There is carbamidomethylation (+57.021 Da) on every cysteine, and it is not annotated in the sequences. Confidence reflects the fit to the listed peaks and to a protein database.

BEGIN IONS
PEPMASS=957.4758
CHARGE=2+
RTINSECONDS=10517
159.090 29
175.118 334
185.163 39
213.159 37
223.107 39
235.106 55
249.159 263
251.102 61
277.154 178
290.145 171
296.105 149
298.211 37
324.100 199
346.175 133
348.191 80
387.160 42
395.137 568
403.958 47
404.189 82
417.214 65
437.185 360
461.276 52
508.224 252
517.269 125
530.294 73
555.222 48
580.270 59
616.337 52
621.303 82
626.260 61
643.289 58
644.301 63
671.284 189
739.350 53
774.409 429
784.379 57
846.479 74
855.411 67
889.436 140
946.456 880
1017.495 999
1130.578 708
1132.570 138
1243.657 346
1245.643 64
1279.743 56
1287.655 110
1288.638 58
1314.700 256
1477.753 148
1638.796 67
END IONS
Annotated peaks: 175.118 y_1 +R; 290.145 y_2 +D; 404.189 y_3 +N; 517.269 y_4 +L; 616.337 y_5 +V; 774.409 y_7 +AS; 889.436 y_8 +D; 946.456 y_9 +G; 1017.495 y_10 +A; 1130.578 y_11 +L; 1243.657 y_12 +L; 1314.700 y_13 +A; 1477.753 y_14 +Y; 277.154 b_2 +YI; 437.185 b_3 +C; 671.284 b_5 +YA; 387.160 y_3-NH3; 249.159 a_2; 643.289 a_5; 185.163 VL-CO internal; 213.159 VL internal; 235.106 YA internal; 296.105 CY-CO internal; 298.211 ALL internal; 324.100 CY internal; 348.191 YAL internal; 395.137 CYA internal; 461.276 YALL internal; 508.224 ICYA internal
Possible peptides:
1. YICYALLAGDASVLNDR (near certain)
Intensity explained: 83% | Observed mass: 1912.937 Da | Order not fixed by the main ion series: Y1-I2, A11-S12

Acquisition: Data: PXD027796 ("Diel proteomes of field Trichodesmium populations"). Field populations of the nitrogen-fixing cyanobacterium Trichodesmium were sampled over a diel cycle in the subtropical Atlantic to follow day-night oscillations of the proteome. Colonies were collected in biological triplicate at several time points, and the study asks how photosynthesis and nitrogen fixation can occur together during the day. Experimental condition: organism: Trichodesmium; material: colonies of mixed morphology; setting: open ocean surface, subtropical Atlantic; extract: SDS protein extract, tryptic digest. Proteins were digested with trypsin. Spectrometer: Q Exactive HF.